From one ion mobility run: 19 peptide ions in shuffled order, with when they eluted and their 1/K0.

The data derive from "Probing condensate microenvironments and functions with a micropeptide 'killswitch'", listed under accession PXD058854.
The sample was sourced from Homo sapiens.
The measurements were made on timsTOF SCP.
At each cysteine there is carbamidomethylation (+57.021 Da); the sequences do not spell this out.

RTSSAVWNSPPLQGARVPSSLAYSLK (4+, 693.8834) RT 41.9 min; 1/K0 = 0.943
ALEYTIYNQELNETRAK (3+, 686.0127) RT 32.8 min; 1/K0 = 0.926
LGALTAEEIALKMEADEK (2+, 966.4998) RT 43.5 min; 1/K0 = 1.219
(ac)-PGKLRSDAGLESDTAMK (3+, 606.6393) RT 24.1 min; 1/K0 = 0.810
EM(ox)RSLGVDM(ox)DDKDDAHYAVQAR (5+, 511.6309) RT 19.3 min; 1/K0 = 0.865
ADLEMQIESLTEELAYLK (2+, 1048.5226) RT 63.2 min; 1/K0 = 1.260
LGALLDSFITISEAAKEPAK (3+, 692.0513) RT 54.6 min; 1/K0 = 0.972
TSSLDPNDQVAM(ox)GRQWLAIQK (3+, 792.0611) RT 37.4 min; 1/K0 = 0.932
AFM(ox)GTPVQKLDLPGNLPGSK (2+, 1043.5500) RT 39.8 min; 1/K0 = 1.228
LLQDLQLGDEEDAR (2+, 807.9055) RT 36.1 min; 1/K0 = 1.085
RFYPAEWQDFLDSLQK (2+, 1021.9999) RT 54.7 min; 1/K0 = 1.206
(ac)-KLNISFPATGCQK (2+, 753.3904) RT 37.6 min; 1/K0 = 1.020
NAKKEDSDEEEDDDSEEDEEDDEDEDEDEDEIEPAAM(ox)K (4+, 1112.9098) RT 19.1 min; 1/K0 = 0.921
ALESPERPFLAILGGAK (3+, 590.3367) RT 48.4 min; 1/K0 = 0.879
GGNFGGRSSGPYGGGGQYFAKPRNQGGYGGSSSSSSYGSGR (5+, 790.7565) RT 23.0 min; 1/K0 = 0.956
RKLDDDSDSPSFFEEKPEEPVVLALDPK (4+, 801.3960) RT 44.2 min; 1/K0 = 1.014
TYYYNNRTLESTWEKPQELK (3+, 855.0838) RT 32.8 min; 1/K0 = 1.048
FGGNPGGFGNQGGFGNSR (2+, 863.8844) RT 28.6 min; 1/K0 = 1.060
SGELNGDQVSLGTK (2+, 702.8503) RT 23.7 min; 1/K0 = 0.974